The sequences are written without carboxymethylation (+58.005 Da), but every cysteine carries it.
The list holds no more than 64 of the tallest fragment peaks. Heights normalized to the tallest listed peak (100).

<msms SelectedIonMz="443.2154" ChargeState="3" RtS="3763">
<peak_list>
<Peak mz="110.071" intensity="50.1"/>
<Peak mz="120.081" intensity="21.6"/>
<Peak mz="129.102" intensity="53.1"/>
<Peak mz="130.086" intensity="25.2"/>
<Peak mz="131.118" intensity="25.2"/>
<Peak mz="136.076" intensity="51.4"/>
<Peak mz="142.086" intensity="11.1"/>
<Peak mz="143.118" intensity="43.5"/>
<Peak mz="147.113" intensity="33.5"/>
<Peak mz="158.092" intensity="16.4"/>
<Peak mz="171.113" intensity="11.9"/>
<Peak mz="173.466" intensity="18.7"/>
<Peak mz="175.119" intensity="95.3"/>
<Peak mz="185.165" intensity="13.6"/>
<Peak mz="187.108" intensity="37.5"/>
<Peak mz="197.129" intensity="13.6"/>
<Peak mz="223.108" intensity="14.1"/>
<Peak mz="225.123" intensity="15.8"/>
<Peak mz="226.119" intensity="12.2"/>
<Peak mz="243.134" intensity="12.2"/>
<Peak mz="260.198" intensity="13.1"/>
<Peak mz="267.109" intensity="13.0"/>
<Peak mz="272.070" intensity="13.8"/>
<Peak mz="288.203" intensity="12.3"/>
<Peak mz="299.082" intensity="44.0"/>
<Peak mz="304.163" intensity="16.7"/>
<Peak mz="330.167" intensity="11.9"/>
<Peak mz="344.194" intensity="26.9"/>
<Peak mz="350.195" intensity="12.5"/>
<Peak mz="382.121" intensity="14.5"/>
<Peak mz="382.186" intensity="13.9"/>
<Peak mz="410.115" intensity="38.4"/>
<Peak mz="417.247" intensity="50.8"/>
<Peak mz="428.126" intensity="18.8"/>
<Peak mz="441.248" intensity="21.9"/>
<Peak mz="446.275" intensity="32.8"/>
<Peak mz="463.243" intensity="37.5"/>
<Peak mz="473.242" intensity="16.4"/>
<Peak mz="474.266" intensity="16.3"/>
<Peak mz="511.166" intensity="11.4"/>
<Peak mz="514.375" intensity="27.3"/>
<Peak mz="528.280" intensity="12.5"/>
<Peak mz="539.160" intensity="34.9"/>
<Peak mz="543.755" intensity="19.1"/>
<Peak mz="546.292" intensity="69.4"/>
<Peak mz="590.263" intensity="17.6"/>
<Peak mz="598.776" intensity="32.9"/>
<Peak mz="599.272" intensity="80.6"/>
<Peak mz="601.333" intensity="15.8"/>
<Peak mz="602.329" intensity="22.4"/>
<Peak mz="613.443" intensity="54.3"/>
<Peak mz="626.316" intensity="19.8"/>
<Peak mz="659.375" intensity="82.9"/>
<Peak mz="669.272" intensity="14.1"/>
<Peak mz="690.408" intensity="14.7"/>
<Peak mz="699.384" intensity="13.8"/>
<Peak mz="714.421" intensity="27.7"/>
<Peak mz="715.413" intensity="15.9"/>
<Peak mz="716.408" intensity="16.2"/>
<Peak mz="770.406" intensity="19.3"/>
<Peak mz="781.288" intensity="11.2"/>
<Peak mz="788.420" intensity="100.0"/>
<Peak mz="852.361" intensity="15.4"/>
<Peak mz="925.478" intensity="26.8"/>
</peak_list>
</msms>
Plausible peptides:
1. LQCHEIELER | 99%
Elemental formula: C55H90N16O20S; Calculated mass: 1326.6238 Da; Backbone bonds with an ion: 8 of 9; Protein match: Rho GTPase-activating protein 42 (ARHGAP42, A6NI28); Species: Homo sapiens; Stretches of unproven order: L1-Q2
Fragment matches:
788.420 y6
175.119 y1
659.375 y5
599.272 y9-NH3^2
546.292 y4
417.247 y3
110.071 H immonium
299.082 CH internal
410.115 CHE-H2O internal
463.243 y7^2
598.776 y9-H2O^2
925.478 y7
770.406 y6-H2O
543.755 y8^2
428.126 CHE internal
304.163 y2
158.092 y1-NH3
225.123 b2-NH3
669.272 b5
267.109 HE internal
528.280 y4-H2O
243.134 EI internal

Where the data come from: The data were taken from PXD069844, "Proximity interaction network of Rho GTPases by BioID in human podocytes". The biological material was derived from Homo sapiens. Sample conditions: material: immortalized podocytes, streptavidin pulldown; treatment: BioID bait Rac1; genotype: nucleotide-free mutant. Peptides were generated by digestion with trypsin. Spectra were acquired on Orbitrap Fusion.